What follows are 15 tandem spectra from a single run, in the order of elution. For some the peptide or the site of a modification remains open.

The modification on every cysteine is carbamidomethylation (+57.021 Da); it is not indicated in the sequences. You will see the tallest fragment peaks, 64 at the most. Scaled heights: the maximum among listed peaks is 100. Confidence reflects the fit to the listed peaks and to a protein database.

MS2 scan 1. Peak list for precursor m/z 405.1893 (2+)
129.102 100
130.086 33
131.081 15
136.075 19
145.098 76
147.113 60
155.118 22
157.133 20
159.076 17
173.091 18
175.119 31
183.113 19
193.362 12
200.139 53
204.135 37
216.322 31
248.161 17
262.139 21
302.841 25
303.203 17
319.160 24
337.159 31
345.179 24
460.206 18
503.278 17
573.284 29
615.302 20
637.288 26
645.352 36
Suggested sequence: TAIDM[Oxidation]DK
Probability: 45%
Annotation:
147.113	y1
262.139	y2
637.288	y5
173.091	b2
129.102	y1-H2O
130.086	y1-NH3
345.179	y3-CH4SO
460.206	y4-CH4SO
573.284	y5-CH4SO
145.098	a2

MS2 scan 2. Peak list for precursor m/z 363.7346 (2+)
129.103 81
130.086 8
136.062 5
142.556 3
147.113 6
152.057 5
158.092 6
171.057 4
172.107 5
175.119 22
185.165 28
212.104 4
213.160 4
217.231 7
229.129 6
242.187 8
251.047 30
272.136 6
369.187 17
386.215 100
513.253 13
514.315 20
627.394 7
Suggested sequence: VLKPGGR
Probability: 80%
Annotation:
175.119	y1
386.215	y4
514.315	y5
627.394	y6
213.160	b2
158.092	y1-NH3
272.136	y3-NH3
369.187	y4-NH3
185.165	a2
212.104	int(PGG)
242.187	int(LK)

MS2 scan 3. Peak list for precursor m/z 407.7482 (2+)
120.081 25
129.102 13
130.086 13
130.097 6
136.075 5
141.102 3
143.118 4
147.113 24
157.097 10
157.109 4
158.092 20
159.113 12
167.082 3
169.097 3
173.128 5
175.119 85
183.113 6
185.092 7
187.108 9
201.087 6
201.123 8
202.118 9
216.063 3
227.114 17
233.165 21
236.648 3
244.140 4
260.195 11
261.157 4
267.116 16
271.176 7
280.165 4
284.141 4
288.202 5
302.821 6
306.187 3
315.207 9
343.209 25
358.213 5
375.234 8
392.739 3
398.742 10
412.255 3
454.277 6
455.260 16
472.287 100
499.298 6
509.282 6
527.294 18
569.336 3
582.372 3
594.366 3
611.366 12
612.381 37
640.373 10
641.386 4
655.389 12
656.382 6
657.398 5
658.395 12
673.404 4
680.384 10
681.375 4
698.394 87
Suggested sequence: VSRPSLR
Probability: 90%
Explained intensity: 66%
Annotation:
175.119	y1
288.202	y2
375.234	y3
472.287	y4
236.648	y4++
358.213	y6++
187.108	b2
343.209	b3
527.294	b5
640.373	b6
157.109	y1-H2O
158.092	y1-NH3
271.176	y2-NH3
454.277	y4-H2O
455.260	y4-NH3
611.366	y5-NH3
306.187	y5-NH3++
698.394	y6-NH3
169.097	b2-H2O
509.282	b5-H2O
159.113	a2
499.298	a5
612.381	a6
398.742	p-H2O++
157.097	int(PS-CO)
167.082	int(PS-H2O)
173.128	int(SL-CO)
183.113	int(SL-H2O)
185.092	int(PS)
201.123	int(SL)
244.140	int(SR)

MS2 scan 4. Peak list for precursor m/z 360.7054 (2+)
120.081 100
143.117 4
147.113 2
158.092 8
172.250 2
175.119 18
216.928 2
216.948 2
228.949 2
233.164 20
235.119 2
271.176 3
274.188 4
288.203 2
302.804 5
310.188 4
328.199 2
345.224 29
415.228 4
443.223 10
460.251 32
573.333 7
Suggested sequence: FGGVNVK
Probability: 35%
Annotation:
147.113	y1
573.333	y6
120.081	Imm-F

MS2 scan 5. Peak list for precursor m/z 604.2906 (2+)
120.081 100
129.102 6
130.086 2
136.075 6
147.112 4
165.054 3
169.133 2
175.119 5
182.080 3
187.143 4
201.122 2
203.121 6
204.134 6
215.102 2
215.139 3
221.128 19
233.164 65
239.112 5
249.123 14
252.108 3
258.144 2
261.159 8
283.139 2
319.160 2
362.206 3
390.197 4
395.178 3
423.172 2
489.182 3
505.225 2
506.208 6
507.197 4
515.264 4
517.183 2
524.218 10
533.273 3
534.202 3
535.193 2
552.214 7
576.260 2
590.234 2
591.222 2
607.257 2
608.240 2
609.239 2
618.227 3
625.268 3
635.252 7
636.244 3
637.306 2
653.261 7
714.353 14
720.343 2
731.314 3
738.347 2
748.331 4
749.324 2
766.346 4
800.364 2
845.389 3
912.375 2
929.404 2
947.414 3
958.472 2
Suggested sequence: FIEGNNHTLY
Probability: 30%
Annotation:
182.080	y1
533.273	y4
947.414	y8
261.159	b2
390.197	b3
515.264	y4-H2O
800.364	y7-H2O
929.404	y8-H2O
233.164	a2
362.206	a3
187.143	int(TL-CO)
215.139	int(TL)
239.112	int(HT)
252.108	int(NH)
423.172	int(GNNH)
120.081	Imm-F
136.075	Imm-Y

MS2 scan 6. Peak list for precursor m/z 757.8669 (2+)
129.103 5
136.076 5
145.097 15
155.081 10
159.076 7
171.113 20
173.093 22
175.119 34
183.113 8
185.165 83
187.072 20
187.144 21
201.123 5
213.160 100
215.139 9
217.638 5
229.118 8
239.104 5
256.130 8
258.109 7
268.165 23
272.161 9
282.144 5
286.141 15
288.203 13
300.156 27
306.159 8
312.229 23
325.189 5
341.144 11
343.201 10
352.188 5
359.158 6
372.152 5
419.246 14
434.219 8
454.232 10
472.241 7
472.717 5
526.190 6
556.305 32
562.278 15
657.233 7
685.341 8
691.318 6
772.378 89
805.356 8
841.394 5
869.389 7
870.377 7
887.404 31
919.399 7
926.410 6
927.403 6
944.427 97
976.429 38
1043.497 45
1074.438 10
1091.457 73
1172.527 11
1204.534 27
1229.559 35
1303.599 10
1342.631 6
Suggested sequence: none found

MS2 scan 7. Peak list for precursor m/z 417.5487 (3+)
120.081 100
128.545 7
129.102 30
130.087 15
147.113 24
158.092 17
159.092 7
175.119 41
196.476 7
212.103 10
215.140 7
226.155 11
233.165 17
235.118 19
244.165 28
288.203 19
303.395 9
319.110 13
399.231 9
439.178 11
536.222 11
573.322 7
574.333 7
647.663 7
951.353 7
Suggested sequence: unassigned

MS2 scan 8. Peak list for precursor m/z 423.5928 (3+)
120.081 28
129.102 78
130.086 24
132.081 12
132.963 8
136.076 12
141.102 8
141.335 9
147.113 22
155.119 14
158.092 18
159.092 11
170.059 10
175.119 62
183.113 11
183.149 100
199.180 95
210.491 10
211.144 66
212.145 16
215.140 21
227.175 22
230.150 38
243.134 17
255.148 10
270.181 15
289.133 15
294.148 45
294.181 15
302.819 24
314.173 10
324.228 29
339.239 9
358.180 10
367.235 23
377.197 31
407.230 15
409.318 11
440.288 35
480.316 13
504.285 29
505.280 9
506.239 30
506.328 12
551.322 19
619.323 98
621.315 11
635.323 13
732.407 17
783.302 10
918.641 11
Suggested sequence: unidentified

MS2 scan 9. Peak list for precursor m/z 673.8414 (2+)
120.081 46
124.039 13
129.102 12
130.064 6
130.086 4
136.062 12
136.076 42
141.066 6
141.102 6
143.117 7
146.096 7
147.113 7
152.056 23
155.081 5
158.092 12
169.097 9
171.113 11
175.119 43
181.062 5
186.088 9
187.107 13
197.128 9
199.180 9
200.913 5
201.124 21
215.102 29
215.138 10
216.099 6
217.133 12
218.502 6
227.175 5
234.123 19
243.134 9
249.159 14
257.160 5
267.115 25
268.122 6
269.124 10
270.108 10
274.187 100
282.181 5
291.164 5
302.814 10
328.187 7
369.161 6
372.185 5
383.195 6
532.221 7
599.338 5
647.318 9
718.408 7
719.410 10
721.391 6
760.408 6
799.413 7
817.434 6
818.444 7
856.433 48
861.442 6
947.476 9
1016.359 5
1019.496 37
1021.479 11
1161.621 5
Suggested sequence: no confident match

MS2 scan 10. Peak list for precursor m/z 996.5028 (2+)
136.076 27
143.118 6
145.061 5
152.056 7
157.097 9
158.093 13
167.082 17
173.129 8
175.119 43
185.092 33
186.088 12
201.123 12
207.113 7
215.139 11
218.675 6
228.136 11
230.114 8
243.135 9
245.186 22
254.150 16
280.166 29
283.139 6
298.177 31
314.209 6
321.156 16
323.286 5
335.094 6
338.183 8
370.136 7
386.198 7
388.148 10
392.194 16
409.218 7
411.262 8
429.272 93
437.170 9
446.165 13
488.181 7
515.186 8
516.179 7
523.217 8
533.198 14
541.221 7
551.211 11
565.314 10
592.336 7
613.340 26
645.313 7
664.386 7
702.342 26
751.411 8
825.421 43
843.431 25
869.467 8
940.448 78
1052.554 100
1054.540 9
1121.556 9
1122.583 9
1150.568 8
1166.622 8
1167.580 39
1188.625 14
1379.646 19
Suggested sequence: no peptide assigned

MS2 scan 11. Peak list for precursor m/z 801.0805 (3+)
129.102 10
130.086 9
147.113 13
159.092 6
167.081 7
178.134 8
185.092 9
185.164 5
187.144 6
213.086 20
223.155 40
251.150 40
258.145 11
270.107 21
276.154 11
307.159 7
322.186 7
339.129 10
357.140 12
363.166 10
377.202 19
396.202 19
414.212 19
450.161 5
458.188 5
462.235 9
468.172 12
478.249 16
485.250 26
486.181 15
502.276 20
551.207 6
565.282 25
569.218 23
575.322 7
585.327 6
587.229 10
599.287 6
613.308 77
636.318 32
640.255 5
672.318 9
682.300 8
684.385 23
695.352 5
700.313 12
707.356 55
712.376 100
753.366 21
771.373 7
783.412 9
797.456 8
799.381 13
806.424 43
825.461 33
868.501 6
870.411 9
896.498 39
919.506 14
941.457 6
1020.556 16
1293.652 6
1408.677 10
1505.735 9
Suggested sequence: none found

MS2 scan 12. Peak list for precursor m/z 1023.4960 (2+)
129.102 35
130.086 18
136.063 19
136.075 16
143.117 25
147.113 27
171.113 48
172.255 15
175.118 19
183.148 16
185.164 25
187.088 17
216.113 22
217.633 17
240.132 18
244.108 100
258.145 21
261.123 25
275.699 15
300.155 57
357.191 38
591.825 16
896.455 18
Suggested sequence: unassigned

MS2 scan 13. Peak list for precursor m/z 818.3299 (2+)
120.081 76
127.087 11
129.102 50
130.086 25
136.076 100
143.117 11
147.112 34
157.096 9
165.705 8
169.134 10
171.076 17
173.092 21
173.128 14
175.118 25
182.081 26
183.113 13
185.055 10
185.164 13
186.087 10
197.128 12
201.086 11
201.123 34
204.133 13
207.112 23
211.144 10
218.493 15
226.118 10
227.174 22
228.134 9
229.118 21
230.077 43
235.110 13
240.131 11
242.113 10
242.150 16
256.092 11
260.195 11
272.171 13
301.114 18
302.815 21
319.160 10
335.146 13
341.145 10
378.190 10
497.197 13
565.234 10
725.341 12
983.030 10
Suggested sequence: none found

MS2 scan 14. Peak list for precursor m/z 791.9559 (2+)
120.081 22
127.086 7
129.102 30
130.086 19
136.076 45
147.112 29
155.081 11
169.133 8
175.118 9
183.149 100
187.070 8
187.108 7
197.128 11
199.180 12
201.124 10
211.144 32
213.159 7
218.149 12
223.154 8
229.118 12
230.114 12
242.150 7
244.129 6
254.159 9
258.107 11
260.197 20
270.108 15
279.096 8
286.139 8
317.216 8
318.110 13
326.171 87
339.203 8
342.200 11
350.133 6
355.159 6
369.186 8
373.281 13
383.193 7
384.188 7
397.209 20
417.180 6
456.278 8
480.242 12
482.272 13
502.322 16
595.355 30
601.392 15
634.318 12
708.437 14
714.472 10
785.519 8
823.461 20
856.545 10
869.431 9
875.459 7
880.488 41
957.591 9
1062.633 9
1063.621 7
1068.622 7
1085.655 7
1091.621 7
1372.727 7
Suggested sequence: not identified
Some peaks fit a peptide that may have been co-isolated: RPDLIIDGPLQYDAAVMADVAK/3 at m/z 791.08, with y1 147.112, y2 218.149, b2 254.159, y3 317.216, b3 369.186, b4 482.272, b5 595.355, b6 708.437, b7 823.461, b8 880.488

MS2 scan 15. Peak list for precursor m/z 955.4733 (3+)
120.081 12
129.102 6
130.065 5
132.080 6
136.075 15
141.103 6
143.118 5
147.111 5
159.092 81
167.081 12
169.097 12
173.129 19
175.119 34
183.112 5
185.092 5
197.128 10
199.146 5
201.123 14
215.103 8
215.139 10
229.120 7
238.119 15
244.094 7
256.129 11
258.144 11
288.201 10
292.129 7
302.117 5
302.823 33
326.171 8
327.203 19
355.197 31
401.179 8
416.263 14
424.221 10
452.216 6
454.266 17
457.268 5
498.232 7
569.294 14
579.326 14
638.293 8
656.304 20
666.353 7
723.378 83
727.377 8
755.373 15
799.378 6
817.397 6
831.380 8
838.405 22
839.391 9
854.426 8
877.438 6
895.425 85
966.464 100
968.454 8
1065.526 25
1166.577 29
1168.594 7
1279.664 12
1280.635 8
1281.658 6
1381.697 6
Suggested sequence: unidentified

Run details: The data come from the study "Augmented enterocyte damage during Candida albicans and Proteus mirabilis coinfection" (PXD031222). The study covers Candida albicans and Proteus mirabilis HI4320. Experimental condition: strain: HI4320; medium: KBM cell culture medium; treatment: none (unconditioned medium); time: 5 h. Proteins were cut into peptides with trypsin. Instrument | Q Exactive HF.